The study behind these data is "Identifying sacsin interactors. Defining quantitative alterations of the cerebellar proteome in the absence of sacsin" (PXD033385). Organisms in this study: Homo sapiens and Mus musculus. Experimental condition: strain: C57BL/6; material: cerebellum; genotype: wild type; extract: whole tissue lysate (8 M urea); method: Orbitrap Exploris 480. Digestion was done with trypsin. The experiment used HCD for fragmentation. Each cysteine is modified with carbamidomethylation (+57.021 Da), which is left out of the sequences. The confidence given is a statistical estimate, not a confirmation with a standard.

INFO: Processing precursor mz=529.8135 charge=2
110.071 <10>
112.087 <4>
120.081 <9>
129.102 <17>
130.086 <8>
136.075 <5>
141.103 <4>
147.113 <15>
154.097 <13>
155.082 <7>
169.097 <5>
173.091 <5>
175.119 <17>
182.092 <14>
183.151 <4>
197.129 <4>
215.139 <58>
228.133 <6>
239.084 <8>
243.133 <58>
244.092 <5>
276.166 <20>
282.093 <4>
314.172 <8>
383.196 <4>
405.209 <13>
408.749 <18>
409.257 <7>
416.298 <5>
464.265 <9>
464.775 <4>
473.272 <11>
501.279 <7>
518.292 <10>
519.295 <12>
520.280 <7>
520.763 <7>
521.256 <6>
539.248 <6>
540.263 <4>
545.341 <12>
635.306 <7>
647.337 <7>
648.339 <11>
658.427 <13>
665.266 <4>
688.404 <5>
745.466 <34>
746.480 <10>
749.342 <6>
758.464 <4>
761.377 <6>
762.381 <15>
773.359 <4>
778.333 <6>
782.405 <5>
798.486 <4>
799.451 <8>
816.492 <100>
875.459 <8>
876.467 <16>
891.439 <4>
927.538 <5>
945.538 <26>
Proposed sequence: LEASIERIK
Match confidence: 99%
Alternative assignments: nothing close
Precursor mass error: -0.7 ppm; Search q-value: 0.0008; Neutral mass: 1057.612 Da; Order not fixed by the main ion series: R7-I8
Ion assignments:
110.071 <10> ?
112.087 <4> R-NH3 immonium
120.081 <9> ?
129.102 <17> y1-H2O
130.086 <8> y1-NH3
136.075 <5> ?
141.103 <4> ?
147.113 <15> y1
154.097 <13> ?
155.082 <7> ?
169.097 <5> ?
173.091 <5> ?
175.119 <17> ?
182.092 <14> ?
183.151 <4> ?
197.129 <4> ?
215.139 <58> a2
228.133 <6> ?
239.084 <8> ?
243.133 <58> b2
244.092 <5> ?
276.166 <20> ?
282.093 <4> ?
314.172 <8> b3
383.196 <4> b4-H2O
405.209 <13> ?
408.749 <18> y7^2
409.257 <7> ?
416.298 <5> y3
464.265 <9> y8-H2O^2
464.775 <4> ?
473.272 <11> y8^2
501.279 <7> ?
518.292 <10> ?
519.295 <12> ?
520.280 <7> ?
520.763 <7> ?
521.256 <6> ?
539.248 <6> ?
540.263 <4> ?
545.341 <12> y4
635.306 <7> ?
647.337 <7> ?
648.339 <11> ?
658.427 <13> y5
665.266 <4> ?
688.404 <5> ?
745.466 <34> y6
746.480 <10> ?
749.342 <6> ?
758.464 <4> ?
761.377 <6> ?
762.381 <15> ?
773.359 <4> ?
778.333 <6> ?
782.405 <5> b7-NH3
798.486 <4> y7-H2O
799.451 <8> ?
816.492 <100> y7
875.459 <8> ?
876.467 <16> ?
891.439 <4> ?
927.538 <5> y8-H2O
945.538 <26> y8